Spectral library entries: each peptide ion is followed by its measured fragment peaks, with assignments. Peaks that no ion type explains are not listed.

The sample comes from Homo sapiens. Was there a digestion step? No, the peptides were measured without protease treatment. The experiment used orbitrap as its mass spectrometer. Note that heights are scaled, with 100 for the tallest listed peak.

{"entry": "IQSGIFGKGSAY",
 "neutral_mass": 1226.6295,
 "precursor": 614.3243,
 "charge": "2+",
 "m_z": [86.0949, 986.5016, 242.1507, 120.0813, 729.3591, 182.0818, 582.2888, 136.0760, 225.1236, 258.1447, 525.2678, 333.1933, 899.4662, 329.1822, 368.1925, 216.0973, 214.1546, 549.2723, 186.1241, 369.1786, 1097.5217, 629.3358, 968.4960, 101.0717, 198.0875, 564.2849, 390.2117, 330.1787, 386.2043],
 "intensity": [100.0, 37.5, 33.5, 32.6, 29.7, 28.0, 22.4, 19.6, 16.0, 8.6, 8.2, 6.3, 4.1, 3.8, 3.3, 3.3, 3.1, 3.1, 3.0, 2.7, 2.6, 2.6, 2.3, 2.1, 2.0, 1.6, 1.5, 1.4, 1.4],
 "label": ["Imm-L/I", "y10", "b2", "Imm-F", "y7", "y1", "y6", "Imm-Y", "b2-NH3", "int(SGI)", "y5", "int(FGK)", "y9", "b3", "b4-H2O", "int(QS)", "a2", "y11-NH3^2", "int(GK)", "b4-NH3", "y11-NH3", "b6-NH3", "y10-H2O", "Imm-Q", "int(QS-H2O)", "y6-H2O", "int(FGKG)", "int(GKGS)", "b4"]}
P(correct): 99%

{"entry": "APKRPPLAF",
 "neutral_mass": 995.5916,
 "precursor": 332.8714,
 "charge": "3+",
 "m_z": [120.0809, 760.4822, 166.0860, 70.0635, 86.0969, 141.1022, 416.2633, 237.1232, 324.2022, 169.0967, 275.6755, 479.3074, 226.1556, 550.3486, 371.7383, 464.2961, 84.0813],
 "intensity": [100.0, 49.3, 41.2, 27.9, 15.2, 8.2, 7.1, 4.7, 4.4, 4.3, 2.3, 2.0, 1.5, 1.5, 1.3, 1.1, 1.0],
 "label": ["Imm-F", "b7", "y1", "Imm-P", "Imm-L/I", "a2", "b8^2", "y2", "b6^2", "b2", "b5^2", "int(PKRP)", "int(PK)", "b5", "b7-H2O^2", "int(RPPL)", "Imm-K-NH3"]}
P(correct): 99%

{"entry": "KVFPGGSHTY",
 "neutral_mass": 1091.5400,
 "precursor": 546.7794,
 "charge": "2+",
 "m_z": [84.0814, 718.3168, 865.3834, 700.3049, 847.3757, 110.0720, 436.1928, 101.1081, 375.2399, 357.2296, 621.2619, 420.1869, 283.1297, 182.0818, 228.1713, 347.2459, 210.1599, 120.0815, 136.0758, 211.1443, 537.2441, 402.1766, 358.2161, 964.4441, 810.4291, 673.3660, 603.2535, 564.2397, 350.6572, 200.1758, 946.4319, 507.2195, 405.7141, 239.1133, 359.6607, 299.1342, 447.2377],
 "intensity": [100.0, 82.0, 44.7, 35.5, 20.9, 19.0, 18.2, 17.6, 16.4, 14.9, 14.6, 12.1, 11.9, 10.8, 10.0, 9.0, 8.6, 8.6, 8.1, 8.1, 7.4, 7.2, 6.9, 6.6, 6.4, 4.3, 3.0, 2.8, 2.5, 2.3, 2.2, 2.1, 2.0, 2.0, 1.7, 1.5, 1.3],
 "label": ["Imm-K-NH3", "y7", "y8", "y7-H2O", "y8-H2O", "Imm-H", "int(PGGSH)", "a1", "b3", "b3-H2O", "y6", "y3", "y2", "y1", "b2", "a3", "b2-H2O", "Imm-F", "Imm-Y", "b2-NH3", "int(PGGSHT)", "y3-H2O", "b3-NH3", "y9", "b8", "b7", "y6-H2O", "y5", "y7-H2O^2", "a2", "y9-H2O", "y4", "b8^2", "int(HT)", "y7^2", "int(PGGS)", "b9-H2O^2"]}
P(correct): 99%

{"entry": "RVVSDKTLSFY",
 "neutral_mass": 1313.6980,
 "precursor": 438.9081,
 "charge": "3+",
 "m_z": [120.0811, 136.0760, 182.0817, 207.1133, 557.3043, 1314.7117, 235.1087, 768.4357, 685.3994, 187.1446, 355.2465, 786.4456, 968.5506, 329.1507, 256.1768, 442.2791, 215.1396, 540.2815, 327.2511, 986.5613],
 "intensity": [100.0, 80.3, 63.6, 55.3, 41.0, 30.2, 21.6, 12.9, 11.2, 10.1, 9.6, 6.8, 6.1, 4.6, 4.2, 3.1, 2.9, 2.9, 2.4, 2.4],
 "label": ["b2-NH3^2", "Imm-Y", "y1", "int(SF-CO)", "b5", "precursor", "int(SF)", "b7-H2O", "b6", "int(TL-CO)", "b3", "b7", "b9-H2O", "y2", "b2", "b4", "int(TL)", "b5-NH3", "a3", "b9"]}
P(correct): 99%

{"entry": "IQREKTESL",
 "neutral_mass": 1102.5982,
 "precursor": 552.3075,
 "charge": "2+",
 "m_z": [1103.6072, 86.0972, 885.4821, 990.5216, 84.0815, 219.1344, 655.3896, 972.5038, 132.1022, 862.4631, 756.4390, 231.0979, 242.1492, 954.4977, 527.2924, 857.4854, 102.0556, 217.0826, 84.0454, 398.2523, 201.1238, 738.4297, 203.1033, 330.1669, 225.1245, 487.2579, 845.4379],
 "intensity": [100.0, 84.2, 45.4, 38.0, 33.1, 31.6, 31.0, 15.8, 15.8, 13.8, 12.0, 9.3, 7.5, 7.0, 6.1, 6.0, 5.9, 4.5, 4.2, 4.0, 4.0, 3.9, 3.7, 3.6, 3.5, 3.1, 2.0],
 "label": ["precursor", "Imm-L/I", "b7", "y8", "Imm-K-NH3", "y2", "b5", "b8", "y1", "y7", "b6", "int(TE)", "b2", "b8-H2O", "b4", "a7", "Imm-E", "int(ES)", "Imm-E-H2O", "b3", "y2-H2O", "b6-H2O", "int(TE-CO)", "y3-H2O", "b2-NH3", "y8-NH3^2", "y7-NH3"]}
P(correct): 99%